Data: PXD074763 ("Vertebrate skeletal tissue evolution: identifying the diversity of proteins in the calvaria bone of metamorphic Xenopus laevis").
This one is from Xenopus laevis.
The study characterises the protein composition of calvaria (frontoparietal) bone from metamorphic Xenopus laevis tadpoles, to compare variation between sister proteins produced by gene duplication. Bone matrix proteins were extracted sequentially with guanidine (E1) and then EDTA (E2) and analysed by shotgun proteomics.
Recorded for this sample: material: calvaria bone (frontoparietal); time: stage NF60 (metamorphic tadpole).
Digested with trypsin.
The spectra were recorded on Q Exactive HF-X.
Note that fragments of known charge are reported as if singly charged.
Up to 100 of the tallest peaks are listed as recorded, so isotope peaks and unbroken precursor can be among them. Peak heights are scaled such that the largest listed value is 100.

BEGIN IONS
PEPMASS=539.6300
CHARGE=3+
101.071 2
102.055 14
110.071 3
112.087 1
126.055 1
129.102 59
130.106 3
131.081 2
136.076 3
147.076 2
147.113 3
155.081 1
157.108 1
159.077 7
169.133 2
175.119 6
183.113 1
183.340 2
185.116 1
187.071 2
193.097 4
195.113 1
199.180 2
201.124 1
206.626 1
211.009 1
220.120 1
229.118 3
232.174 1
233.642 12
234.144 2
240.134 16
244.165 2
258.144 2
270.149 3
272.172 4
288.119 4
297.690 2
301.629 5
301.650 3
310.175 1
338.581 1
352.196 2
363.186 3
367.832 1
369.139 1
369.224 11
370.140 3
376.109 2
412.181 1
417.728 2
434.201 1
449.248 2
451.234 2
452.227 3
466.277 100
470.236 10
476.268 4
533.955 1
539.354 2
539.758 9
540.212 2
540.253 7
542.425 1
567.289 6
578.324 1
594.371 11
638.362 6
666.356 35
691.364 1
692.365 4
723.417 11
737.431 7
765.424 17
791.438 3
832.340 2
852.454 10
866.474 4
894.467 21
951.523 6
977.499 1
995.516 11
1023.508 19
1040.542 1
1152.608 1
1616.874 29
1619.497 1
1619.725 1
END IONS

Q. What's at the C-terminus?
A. Arginine, i.e. R.

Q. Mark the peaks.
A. immonium E = 102.055; immonium R-NH3 = 112.087; y1-H2O = 157.108; y1 = 175.119; y3^2 = 185.116; internal-PP = 195.113; internal-VE-CO = 201.124; internal-VE = 229.118; y4^2 = 233.642; y4^2+i = 234.144; internal-EK-H2O = 240.134; internal-EK = 258.144; y2 = 272.172; y5^2 = 297.690; y3-NH3 = 352.196; y3 = 369.224; y7-H2O^2 = 417.728; y4-NH3 = 449.248; b4-H2O = 452.227; y4 = 466.277; b4 = 470.236; y8^2 = 476.268; precursor-NH3^3 = 533.955; b5 = 567.289; y5 = 594.371; a6 = 638.362; b6 = 666.356; y6 = 723.417; a7 = 737.431; b7 = 765.424; y7 = 852.454; a8 = 866.474; b8 = 894.467; y8 = 951.523; a9 = 995.516; b9 = 1023.508; precursor = 1616.874

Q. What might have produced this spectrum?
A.
1. RPESPVVEEKPPPR, 99%

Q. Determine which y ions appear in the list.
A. y1, y2, y3, y4, y5, y6, y7 and y8.

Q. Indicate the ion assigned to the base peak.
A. m/z 466.277, ion y4, the last 4 residues (PPPR), charge 1+.